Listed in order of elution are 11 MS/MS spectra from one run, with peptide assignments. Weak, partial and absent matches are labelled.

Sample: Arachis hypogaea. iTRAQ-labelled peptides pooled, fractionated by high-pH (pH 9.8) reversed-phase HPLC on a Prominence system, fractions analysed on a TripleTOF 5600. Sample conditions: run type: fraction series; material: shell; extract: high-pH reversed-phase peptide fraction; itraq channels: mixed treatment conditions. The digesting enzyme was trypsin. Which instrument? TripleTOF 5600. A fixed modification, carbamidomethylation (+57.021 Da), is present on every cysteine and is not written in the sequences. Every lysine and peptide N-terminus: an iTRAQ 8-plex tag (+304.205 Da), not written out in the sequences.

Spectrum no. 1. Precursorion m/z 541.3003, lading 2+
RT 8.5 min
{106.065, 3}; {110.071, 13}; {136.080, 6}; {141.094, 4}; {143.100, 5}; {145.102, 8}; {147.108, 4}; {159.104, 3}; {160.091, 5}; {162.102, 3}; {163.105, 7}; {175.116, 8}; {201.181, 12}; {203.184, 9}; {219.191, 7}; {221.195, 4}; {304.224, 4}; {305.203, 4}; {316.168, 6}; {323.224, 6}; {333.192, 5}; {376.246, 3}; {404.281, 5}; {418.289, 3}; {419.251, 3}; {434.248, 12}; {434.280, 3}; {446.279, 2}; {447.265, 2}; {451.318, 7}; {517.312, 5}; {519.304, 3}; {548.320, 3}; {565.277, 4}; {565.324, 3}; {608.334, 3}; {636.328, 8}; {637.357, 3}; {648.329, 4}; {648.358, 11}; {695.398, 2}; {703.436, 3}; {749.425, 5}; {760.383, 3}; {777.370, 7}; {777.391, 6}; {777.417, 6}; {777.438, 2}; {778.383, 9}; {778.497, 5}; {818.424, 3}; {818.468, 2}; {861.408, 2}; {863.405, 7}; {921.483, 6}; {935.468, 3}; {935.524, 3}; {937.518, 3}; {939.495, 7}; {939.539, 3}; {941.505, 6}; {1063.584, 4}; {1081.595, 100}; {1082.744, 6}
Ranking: {"EMAISAR": "leaning, 70%", "something unlisted": "doubtful, 30%"}
Observed mass: 1080.586 Da
Ion assignments: y1 = 175.116, y3-NH3 = 316.168, y3 = 333.192, b1 = 434.248, y4 = 446.279, y5 = 517.312, a3 = 608.334, b3 = 636.328, y6 = 648.358, b4 = 749.425, b5-H2O = 818.424

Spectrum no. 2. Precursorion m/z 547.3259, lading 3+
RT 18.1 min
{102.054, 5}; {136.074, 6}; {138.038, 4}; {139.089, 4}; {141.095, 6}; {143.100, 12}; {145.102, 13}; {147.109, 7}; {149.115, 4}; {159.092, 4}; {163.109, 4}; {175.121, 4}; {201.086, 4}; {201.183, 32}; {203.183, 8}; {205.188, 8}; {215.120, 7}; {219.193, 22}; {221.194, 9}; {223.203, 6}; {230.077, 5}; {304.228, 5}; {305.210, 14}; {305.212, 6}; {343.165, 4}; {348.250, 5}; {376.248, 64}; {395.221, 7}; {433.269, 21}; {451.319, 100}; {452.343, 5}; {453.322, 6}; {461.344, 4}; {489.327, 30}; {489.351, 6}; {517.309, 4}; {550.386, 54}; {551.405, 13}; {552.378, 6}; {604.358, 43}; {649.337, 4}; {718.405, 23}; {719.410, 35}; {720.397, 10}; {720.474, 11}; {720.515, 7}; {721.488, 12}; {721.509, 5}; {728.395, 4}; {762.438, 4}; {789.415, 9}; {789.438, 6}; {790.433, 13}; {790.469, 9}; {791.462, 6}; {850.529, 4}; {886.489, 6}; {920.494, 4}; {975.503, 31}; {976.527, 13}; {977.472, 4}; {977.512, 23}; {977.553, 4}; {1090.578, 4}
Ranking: unassigned
Observed mass: 1638.956 Da

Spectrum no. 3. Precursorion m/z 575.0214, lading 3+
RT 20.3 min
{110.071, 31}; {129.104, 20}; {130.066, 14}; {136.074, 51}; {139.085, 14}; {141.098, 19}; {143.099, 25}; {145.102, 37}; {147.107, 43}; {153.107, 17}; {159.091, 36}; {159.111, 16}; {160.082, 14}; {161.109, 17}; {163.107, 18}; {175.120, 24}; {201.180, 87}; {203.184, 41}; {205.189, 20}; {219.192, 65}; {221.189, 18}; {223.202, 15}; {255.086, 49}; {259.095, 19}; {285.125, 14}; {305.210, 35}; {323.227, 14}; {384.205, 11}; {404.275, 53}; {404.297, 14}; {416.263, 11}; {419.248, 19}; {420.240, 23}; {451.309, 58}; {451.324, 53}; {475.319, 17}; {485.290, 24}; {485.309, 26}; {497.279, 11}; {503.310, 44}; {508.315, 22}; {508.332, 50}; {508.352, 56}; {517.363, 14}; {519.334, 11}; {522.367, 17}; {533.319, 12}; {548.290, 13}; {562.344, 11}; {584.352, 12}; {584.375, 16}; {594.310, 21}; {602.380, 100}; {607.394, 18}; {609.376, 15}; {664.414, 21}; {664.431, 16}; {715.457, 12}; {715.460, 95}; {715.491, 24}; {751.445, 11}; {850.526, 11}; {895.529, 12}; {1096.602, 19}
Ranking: {"PTVLIGSSGVGK": "leaning, 80%", "something unlisted": "doubtful, 20%"}
Observed mass: 1722.042 Da
Ion assignments: whole tag = 305.210, y1 = 451.324, a2 = 475.319, b2-H2O = 485.309, b2 = 503.310, y2 = 508.332, b3-H2O = 584.375, b3 = 602.380, y4 = 664.431, b4 = 715.460, y7 = 895.529

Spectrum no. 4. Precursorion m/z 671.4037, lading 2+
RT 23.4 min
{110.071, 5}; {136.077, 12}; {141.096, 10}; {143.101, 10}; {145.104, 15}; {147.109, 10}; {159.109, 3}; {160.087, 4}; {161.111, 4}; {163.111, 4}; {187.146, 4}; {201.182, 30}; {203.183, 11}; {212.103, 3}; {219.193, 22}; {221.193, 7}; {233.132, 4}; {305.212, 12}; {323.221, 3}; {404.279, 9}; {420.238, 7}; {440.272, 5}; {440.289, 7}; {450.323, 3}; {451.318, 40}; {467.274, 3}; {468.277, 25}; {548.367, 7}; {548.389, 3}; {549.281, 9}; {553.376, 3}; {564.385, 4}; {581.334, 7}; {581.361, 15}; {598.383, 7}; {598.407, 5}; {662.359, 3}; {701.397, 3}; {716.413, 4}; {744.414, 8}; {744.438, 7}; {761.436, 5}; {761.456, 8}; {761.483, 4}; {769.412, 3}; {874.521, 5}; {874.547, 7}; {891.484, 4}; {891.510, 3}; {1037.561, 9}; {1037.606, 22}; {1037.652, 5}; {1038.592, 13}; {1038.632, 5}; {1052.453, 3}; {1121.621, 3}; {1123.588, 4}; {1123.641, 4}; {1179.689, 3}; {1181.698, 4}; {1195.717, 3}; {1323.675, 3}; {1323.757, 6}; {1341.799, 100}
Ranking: not identified
Observed mass: 1340.793 Da

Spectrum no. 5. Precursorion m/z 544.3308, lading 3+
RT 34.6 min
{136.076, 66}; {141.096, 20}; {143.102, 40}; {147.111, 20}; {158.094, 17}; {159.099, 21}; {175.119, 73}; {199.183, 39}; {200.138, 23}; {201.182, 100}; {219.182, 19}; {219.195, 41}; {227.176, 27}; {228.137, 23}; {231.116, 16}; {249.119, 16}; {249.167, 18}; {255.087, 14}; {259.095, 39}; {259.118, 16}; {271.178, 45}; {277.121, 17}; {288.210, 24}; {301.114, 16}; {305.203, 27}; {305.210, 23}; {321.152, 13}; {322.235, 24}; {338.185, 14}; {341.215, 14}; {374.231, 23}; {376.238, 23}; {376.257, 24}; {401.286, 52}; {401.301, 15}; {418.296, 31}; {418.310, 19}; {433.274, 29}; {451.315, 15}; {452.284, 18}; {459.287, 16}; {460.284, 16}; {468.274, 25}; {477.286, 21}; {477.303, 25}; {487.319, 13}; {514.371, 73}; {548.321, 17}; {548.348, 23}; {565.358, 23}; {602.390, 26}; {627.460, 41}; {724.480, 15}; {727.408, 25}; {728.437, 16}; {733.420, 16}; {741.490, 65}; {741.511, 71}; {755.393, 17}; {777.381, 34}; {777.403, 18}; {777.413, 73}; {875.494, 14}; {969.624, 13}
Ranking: {"SIIERYNK": "doubtful, 25%", "something unlisted": "leaning, 75%"}
Observed mass: 1629.971 Da
Ion assignments: Imm-Y = 136.076, whole tag = 305.210, y1 = 451.315, b5++ = 452.284, b2-H2O = 487.319, y2 = 565.358, y3 = 728.437

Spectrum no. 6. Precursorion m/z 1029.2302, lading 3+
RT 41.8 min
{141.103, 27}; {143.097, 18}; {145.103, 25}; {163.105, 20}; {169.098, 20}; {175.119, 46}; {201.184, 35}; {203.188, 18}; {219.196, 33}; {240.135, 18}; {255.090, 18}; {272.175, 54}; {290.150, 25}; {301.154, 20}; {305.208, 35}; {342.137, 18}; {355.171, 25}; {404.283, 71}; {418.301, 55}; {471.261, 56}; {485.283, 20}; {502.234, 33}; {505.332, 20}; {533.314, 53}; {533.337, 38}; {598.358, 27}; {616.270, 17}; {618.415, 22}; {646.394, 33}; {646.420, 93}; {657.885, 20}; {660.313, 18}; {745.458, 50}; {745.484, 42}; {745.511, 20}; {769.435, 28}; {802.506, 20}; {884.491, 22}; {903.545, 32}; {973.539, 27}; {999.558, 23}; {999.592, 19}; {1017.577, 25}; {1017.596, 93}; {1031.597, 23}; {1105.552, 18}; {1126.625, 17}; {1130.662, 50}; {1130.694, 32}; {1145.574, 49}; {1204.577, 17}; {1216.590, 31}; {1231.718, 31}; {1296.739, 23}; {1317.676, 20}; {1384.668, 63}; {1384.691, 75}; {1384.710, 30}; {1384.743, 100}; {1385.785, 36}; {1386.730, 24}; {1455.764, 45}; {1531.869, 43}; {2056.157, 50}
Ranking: unidentified
Observed mass: 3084.669 Da

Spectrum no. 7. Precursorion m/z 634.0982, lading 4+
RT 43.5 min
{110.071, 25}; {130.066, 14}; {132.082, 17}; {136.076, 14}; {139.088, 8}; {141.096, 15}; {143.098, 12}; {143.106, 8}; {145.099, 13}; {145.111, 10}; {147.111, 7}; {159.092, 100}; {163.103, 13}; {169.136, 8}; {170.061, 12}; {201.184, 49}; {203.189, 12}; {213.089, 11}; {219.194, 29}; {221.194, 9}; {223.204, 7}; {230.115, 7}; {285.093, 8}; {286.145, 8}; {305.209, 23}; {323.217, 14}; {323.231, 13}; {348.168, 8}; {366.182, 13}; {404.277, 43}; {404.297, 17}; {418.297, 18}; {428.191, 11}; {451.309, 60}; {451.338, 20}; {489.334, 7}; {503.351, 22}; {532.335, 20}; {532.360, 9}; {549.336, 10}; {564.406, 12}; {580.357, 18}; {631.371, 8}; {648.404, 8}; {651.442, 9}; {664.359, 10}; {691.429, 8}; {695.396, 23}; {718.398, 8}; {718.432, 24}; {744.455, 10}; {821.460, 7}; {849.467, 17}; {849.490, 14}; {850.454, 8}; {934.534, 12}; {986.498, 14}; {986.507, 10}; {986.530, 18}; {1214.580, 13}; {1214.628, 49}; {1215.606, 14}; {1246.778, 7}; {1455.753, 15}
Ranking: unassigned
Observed mass: 2532.364 Da

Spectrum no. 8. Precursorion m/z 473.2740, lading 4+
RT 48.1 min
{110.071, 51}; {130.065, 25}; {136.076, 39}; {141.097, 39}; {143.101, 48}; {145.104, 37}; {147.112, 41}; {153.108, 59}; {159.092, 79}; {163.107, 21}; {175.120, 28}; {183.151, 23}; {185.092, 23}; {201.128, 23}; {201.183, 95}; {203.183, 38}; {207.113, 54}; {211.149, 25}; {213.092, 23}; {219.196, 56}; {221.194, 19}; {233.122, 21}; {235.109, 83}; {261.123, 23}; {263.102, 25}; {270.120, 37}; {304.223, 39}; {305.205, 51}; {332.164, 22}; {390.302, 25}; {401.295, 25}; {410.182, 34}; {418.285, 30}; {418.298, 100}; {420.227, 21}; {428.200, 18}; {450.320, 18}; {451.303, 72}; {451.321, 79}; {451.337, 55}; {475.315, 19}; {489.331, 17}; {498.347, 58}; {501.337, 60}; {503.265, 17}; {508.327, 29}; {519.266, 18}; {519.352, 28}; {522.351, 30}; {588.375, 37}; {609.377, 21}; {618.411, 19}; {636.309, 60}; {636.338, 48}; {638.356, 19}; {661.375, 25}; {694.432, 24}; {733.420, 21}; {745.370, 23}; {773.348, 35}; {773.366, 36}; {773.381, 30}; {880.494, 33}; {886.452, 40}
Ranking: no reliable match
Observed mass: 1889.067 Da

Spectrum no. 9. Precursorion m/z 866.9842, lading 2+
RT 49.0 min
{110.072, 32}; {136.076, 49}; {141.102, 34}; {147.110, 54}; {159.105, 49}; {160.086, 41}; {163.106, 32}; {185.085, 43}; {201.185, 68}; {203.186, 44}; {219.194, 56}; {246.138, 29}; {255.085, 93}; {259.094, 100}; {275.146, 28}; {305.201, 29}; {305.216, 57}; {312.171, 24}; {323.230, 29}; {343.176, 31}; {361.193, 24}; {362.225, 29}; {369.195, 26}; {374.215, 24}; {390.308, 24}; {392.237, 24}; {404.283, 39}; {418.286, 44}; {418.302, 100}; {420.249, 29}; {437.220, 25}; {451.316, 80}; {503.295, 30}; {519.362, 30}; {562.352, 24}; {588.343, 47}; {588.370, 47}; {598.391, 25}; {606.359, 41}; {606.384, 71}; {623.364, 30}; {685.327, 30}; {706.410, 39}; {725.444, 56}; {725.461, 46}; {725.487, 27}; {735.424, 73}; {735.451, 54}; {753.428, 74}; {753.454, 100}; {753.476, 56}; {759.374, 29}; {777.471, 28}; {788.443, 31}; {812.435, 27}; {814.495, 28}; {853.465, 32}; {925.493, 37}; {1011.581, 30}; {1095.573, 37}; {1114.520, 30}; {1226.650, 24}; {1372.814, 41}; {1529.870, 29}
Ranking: not identified
Observed mass: 1731.954 Da

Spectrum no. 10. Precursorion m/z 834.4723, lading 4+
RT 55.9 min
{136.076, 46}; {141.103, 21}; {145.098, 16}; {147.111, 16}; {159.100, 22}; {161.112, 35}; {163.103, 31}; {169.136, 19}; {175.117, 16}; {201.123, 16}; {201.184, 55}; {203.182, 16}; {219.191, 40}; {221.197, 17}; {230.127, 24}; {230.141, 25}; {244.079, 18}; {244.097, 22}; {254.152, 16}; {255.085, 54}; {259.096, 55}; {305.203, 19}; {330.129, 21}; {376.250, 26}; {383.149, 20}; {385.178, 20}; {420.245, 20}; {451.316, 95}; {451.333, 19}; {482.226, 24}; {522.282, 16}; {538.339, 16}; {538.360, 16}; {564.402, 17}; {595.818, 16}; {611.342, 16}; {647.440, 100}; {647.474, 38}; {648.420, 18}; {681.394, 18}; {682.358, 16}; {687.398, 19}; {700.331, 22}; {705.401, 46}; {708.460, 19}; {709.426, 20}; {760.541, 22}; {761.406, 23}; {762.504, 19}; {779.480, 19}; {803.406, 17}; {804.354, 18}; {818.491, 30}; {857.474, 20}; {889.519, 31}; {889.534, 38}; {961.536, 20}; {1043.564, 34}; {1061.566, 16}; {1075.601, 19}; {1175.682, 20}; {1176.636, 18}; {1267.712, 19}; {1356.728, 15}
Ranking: {"AVETIASQAPVVNEVAIAAADSYLPVK": "fairly confident, 90%"}
Modified residues: only the fixed ones | Formula: C136[13C]14H248N36[15N]2O46 | Share of listed intensity explained: 25% | Observed mass: 3333.860 Da
Ion assignments: Imm-Y = 136.076, b1 = 376.250, y1 = 451.316, y3 = 647.440, b4-H2O = 687.398, b4 = 705.401, b5 = 818.491, b6 = 889.534, y9 = 1267.712

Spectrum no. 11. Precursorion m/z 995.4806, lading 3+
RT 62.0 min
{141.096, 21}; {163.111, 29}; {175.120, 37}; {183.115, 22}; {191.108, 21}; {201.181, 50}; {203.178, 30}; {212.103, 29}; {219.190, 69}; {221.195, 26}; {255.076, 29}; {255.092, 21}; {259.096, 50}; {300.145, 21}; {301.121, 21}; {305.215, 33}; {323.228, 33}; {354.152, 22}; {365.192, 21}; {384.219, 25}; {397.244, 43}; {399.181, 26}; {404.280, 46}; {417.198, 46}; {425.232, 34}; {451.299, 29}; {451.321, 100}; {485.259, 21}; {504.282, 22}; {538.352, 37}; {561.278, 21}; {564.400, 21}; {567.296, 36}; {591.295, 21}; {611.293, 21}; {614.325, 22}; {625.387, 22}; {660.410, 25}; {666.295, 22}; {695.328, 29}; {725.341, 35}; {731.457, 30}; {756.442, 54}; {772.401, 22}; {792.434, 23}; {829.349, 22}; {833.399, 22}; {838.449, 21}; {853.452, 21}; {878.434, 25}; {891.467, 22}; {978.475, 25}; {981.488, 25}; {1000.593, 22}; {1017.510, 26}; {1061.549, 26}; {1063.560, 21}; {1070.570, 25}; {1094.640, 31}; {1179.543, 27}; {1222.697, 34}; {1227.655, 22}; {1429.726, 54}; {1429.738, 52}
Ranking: no peptide assigned
Observed mass: 2983.420 Da